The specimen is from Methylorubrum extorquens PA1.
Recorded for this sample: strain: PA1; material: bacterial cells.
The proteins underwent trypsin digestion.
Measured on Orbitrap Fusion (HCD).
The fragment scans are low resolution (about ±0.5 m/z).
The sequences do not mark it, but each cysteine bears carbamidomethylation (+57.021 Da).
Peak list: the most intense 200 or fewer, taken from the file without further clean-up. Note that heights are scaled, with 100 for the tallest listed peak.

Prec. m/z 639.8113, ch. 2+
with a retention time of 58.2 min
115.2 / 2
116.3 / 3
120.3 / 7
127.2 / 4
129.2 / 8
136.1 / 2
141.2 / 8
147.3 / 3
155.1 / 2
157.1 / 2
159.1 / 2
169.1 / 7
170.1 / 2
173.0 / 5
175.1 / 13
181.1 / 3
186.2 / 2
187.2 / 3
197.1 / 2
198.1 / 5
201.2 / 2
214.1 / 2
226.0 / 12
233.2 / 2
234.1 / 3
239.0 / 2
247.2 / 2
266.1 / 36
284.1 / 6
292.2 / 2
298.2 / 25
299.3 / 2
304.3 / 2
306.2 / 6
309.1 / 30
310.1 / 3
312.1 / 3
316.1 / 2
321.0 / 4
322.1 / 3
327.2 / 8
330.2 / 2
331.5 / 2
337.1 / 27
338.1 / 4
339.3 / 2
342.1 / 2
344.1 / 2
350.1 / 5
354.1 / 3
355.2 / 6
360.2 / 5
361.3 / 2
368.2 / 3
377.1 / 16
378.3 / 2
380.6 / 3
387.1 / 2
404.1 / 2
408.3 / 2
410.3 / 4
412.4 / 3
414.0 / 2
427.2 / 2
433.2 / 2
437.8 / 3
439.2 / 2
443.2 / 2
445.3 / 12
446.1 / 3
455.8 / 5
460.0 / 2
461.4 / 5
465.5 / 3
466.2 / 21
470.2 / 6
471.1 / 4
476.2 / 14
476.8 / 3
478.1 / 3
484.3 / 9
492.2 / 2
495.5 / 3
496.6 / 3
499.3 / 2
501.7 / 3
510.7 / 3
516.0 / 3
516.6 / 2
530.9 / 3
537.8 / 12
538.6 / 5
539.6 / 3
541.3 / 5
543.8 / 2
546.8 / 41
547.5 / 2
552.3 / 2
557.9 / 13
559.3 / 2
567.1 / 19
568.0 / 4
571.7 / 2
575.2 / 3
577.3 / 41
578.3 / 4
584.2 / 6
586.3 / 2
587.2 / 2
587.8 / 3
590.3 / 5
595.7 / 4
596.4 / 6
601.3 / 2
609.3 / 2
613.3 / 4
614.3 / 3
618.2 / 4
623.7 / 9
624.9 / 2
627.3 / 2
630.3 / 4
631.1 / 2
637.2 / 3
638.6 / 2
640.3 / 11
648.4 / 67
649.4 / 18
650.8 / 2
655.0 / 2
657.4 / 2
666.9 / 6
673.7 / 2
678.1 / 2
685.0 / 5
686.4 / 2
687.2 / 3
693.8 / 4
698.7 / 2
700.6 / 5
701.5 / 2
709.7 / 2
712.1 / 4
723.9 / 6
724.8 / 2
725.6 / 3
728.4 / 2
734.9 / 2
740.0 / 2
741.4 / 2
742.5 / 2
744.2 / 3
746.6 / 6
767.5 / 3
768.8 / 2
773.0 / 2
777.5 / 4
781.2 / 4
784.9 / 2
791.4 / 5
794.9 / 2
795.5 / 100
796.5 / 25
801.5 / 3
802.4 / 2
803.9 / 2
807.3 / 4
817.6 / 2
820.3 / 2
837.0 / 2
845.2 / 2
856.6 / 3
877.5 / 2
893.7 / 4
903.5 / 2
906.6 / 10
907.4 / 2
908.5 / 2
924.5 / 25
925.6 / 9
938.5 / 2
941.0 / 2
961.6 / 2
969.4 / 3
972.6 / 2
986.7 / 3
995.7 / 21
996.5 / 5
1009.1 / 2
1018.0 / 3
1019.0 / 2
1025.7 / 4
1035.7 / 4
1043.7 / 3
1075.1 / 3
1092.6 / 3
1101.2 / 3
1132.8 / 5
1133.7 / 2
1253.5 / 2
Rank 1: EGPAEFATVAMR
Match confidence: almost certain
Modified residues: none | Calculated monoisotopic mass: 1277.6074 Da | Intensity explained: 48% | Cleavages seen: 10 of 11 | Precursor neutral mass: 1277.608 Da | Order not fixed by the main ion series: E1-G2
Annotation: 175.1 y1, 306.2 y2, 377.1 y3, 476.2 y4, 577.3 y5, 648.4 y6, 795.5 y7, 924.5 y8, 995.7 y9, 1092.6 y10, 546.8 y10^2, 187.2 b2, 284.1 b3, 355.2 b4, 484.3 b5, 906.6 y8-18, 537.8 y10-18^2, 169.1 b2-18, 266.1 b3-18, 337.1 b4-18, 466.2 b5-18, 613.3 b6-18, 327.2 a4, 378.3 y3 13C, 578.3 y5 13C, 649.4 y6 13C, 796.5 y7 13C, 925.6 y8 13C, 996.5 y9 13C